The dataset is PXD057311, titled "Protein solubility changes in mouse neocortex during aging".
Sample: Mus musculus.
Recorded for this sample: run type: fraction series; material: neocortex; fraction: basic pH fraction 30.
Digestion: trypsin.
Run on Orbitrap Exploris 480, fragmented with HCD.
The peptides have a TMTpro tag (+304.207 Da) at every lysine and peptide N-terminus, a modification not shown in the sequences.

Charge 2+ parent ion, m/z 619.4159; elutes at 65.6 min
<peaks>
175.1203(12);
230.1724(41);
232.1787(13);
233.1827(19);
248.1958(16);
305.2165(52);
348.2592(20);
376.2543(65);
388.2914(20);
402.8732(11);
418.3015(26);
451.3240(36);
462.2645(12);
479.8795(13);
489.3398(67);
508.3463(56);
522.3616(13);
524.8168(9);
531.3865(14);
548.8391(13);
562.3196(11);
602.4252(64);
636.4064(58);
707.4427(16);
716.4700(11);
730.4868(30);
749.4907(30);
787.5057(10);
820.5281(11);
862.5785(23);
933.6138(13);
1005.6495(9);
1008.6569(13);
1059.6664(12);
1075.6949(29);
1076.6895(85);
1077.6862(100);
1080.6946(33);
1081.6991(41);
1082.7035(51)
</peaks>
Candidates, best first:
#1 ILAAGGK (90%)
Mods: only the fixed ones
Elemental formula: C44[13C]14H102N10[15N]4O14
Calculated monoisotopic mass: 1236.8051 Da
Matched intensity: 32%
Source protein: TBC1 domain family member 31 (Tbc1d31, Q6NXY1)
Residues: 228-234
Species: Mus musculus
Stretches of unproven order: A4-G5
Identified fragments:
- whole tag, 305.22
- b1, 418.30
- y1, 451.32
- y2, 508.35
- b2, 531.39
- b3, 602.43
- y4, 636.41
- y5, 707.44
- b5, 730.49
- b6, 787.51
- y6, 820.53